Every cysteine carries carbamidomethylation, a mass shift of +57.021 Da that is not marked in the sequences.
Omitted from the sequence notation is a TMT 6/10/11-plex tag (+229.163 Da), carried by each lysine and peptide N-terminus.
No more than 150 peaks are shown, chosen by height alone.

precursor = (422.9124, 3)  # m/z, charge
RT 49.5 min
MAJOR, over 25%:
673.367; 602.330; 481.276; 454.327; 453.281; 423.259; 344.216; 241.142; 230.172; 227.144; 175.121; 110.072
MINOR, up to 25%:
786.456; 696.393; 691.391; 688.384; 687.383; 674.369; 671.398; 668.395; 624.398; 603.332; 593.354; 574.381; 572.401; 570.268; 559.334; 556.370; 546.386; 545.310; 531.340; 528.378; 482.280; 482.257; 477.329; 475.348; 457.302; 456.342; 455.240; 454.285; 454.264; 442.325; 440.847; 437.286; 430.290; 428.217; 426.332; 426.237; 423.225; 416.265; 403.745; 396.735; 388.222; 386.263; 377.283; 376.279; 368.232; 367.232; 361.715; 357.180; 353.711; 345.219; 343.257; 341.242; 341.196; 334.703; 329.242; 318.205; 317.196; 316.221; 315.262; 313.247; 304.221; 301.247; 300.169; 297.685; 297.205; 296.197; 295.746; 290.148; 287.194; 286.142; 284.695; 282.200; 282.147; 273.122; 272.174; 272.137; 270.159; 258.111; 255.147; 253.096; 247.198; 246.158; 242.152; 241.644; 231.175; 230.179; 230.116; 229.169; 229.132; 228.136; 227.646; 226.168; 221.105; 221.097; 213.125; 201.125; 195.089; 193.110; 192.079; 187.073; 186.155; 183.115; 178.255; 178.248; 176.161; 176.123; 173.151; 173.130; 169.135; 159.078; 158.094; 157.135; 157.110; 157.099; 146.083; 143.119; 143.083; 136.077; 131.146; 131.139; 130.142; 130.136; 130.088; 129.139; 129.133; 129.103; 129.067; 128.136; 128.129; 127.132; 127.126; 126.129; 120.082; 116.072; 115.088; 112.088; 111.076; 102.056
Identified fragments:
102.056 imm. E
110.072 imm. H
111.076 imm. H+i
112.088 imm. R-NH3
115.088 AA-CO internal
126.129 reporter
127.126 reporter
127.132 reporter
128.129 reporter
128.136 reporter
129.067 AG internal
129.133 reporter
129.139 reporter
130.136 reporter
130.142 reporter
131.139 reporter
131.146 reporter
143.083 AA internal
157.110 y1-H2O
158.094 y1-NH3
159.078 GE-CO internal
175.121 y1
176.123 y1+i
187.073 GE internal
195.089 GH internal
229.132 y2-NH3
230.172 tag ion
231.175 tag ion+i
241.142 b3²⁺
241.644 b3²⁺+i
242.152 LAG internal
246.158 y2
258.111 AGE internal
286.142 GEV internal
287.194 b1
297.685 b4²⁺
300.169 y3-NH3
316.221 a2
317.196 y3
344.216 b2
345.219 b2+i
357.180 AGEV internal
361.715 b6²⁺
416.265 y4
426.237 b7²⁺
453.281 a3
454.285 a3+i
481.276 b3
482.257 y10-NH3²⁺
482.280 b3+i
545.310 y5
602.330 y6
603.332 y6+i
673.367 y7
674.369 y7+i
786.456 y8
Suggested sequence: GGHLAGEVAAR (0.99)
Mass error: +8.7 ppm
Matched intensity: 59%
Cleavages seen: 10 of 10
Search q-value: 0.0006
From protein: Protein serine/threonine phosphatase (Dhaf_3847, B8FS75)
Protein positions: 36-46
Neutral mass: 1265.715 Da
Peptide ends: one end was not made by the enzyme
Stretches of unproven order: none

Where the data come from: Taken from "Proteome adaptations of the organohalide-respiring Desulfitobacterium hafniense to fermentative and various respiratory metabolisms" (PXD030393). The sample analysed here came from Desulfitobacterium hafniense DCB-2. The enzyme used for digestion was trypsin. The measurements used Orbitrap Fusion Lumos as the mass spectrometer and HCD for fragmentation.